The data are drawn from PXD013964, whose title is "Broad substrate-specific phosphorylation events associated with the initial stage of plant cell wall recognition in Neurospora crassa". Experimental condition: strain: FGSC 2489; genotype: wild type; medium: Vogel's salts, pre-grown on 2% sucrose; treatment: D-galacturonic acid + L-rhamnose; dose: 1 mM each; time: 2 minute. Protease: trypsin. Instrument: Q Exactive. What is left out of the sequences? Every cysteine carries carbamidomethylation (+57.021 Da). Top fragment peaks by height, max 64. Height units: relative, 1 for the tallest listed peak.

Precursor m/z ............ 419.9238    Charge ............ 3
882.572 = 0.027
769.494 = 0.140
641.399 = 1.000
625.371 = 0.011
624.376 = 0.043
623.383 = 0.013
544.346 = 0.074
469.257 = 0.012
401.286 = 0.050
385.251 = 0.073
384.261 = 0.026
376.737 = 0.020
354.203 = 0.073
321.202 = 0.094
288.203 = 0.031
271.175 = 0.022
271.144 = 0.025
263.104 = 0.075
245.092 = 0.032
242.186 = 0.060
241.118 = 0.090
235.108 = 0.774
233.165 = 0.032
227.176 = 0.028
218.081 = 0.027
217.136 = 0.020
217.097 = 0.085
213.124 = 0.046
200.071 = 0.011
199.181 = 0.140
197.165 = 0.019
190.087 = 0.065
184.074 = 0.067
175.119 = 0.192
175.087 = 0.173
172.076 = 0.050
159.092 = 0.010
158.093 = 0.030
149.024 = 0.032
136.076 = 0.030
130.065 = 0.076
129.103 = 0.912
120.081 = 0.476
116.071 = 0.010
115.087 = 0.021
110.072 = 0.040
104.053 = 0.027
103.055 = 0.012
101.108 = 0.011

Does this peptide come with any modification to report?
Yes, it is modified: methylation on E7.

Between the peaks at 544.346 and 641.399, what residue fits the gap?
Difference 97.053, in line with proline (P) (residue mass 97.053).

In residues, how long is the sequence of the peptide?
10 residues long.

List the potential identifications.
DFLLKPE[Methyl]LLR
Confidence in the match: 0.90

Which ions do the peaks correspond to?
641.399: y5, 235.108: a2, 120.081: Imm-F, 175.119: y1, 769.494: y6, 199.181: LL-CO internal, 321.202: y5^2, 241.118: PE[Methyl] internal, 263.104: b2, 544.346: y4, 385.251: y6^2, 354.203: PE[Methyl]L internal, 242.186: LK internal, 401.286: y3, 213.124: PE[Methyl]-CO internal, 624.376: y5-NH3, 245.092: b2-H2O, 288.203: y2, 158.093: y1-NH3, 227.176: LL internal, 882.572: y7, 384.261: y3-NH3, 271.175: y2-NH3, 376.737: y6-NH3^2, 623.383: y5-H2O, 101.108: Imm-K

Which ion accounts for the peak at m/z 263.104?
The m/z 263.104 peak is b2, meaning the first 2 residues (DF), charge 1+.